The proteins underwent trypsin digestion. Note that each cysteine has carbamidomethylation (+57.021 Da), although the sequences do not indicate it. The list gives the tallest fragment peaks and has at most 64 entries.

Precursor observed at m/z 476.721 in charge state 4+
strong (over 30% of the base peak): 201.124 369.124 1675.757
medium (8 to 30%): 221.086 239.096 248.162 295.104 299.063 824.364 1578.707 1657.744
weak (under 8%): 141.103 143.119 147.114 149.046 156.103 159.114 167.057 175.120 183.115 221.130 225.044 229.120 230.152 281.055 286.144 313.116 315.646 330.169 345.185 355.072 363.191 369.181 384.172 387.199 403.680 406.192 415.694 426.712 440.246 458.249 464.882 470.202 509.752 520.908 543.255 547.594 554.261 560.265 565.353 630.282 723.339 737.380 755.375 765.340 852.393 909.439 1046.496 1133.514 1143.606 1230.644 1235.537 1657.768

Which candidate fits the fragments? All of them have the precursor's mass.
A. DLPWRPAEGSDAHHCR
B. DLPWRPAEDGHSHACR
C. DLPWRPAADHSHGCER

B: DLPWRPAEDGHSHACR. b and y ion matches: 6 for A, 12 for B and 6 for C.

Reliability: 0.99
Fragment ions: 175.120 is y1; 201.124 is a2; 229.120 is b2; 315.646 is y5++; 384.172 is y6++; 403.680 is y7-H2O++; 406.192 is y3; 440.246 is int(PWR); 464.882 is y12+++; 470.202 is y8++; 543.255 is y4; 560.265 is b10-H2O++; 630.282 is y5; 737.380 is int(PWRPAE); 824.364 is y7; 1578.707 is y13; 1657.744 is y14-H2O; 1675.757 is y14